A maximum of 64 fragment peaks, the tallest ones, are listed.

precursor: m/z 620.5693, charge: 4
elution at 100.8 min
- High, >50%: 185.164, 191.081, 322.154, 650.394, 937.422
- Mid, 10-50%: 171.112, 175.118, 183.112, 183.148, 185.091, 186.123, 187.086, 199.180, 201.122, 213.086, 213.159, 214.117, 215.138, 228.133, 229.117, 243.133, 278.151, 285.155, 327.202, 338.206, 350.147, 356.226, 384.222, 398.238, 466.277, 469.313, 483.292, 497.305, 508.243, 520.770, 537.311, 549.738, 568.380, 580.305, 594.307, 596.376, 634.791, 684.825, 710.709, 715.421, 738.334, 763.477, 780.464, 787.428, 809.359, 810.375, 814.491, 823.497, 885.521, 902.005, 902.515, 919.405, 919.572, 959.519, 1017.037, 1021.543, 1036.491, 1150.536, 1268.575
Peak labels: 322.15: a2, 650.39: y5, 537.31: y4, 1017.04: y17++, 175.12: y1, 763.48: y6, 809.36: b13++, 350.15: b2, 959.52: y16++, 466.28: y3, 919.57: y8, 710.71: y18+++, 902.52: y15++ M+1, 780.46: y13++, 902.01: y15++
Candidate peptides:
1) YWPDDNELREELGVLLAYKR - very high
Modifications: none
Chemical formula: C113H171N29O34
Share of listed intensity explained: 30%
Cleavages seen: 12 of 19
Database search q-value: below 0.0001
Observed mass: 2478.248 Da
Likely interfering peptide: IVGGVAVINVGAATETEMK, charge 3, m/z 620.33; its peaks: 213.16: b2, 278.15: y2, 327.20: b4, 497.31: b6, 508.24: y4, 596.38: b7, 738.33: y6, 823.50: b9, 937.42: y9, 1036.49: y10, 1150.54: y11

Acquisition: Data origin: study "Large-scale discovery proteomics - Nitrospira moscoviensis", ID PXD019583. Organism(s): Nitrospira moscoviensis. The sample: run type: fraction series; strain: M-1; genome: NZ_CP011801.1; material: cells; medium: NOB mineral salts medium with nitrite; setting: membrane bioreactor, steady state; extract: soluble protein fraction, high pH reversed-phase fractionated; fraction: high pH fraction 6. Protease: trypsin. Data acquired on Q Exactive.